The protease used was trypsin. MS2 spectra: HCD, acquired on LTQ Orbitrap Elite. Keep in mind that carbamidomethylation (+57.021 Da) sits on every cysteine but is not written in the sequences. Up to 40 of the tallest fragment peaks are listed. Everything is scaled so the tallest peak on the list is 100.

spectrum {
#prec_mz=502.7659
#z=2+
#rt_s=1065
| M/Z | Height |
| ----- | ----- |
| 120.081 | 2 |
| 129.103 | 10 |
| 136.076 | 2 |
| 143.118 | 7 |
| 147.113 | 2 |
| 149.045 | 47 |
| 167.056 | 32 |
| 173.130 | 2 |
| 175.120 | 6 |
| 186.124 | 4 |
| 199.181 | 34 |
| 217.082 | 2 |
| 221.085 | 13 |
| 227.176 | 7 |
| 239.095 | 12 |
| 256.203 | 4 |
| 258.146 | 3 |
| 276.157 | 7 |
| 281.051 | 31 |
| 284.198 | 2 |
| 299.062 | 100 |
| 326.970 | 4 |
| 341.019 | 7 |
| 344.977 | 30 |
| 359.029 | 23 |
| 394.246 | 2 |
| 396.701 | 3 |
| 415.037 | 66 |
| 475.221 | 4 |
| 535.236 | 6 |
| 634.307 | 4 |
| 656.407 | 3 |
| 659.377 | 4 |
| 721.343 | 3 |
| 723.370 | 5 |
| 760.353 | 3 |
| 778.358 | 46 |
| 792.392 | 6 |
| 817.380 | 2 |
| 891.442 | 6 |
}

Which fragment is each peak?
y1-H2O: 129.103
y1: 147.113
a2: 199.181
b2: 227.176
a3: 256.203
y2-H2O: 258.146
y2: 276.157
b3: 284.198
y5: 535.236
y6: 634.307
y7: 721.343
y8-H2O: 760.353
y8: 778.358
y9: 891.442

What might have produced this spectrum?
{"LIGSVGSDEK": "99%"}

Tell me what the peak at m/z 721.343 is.
For m/z 721.343, the assignment is y7: the last 7 residues (SVGSDEK), charge 1+.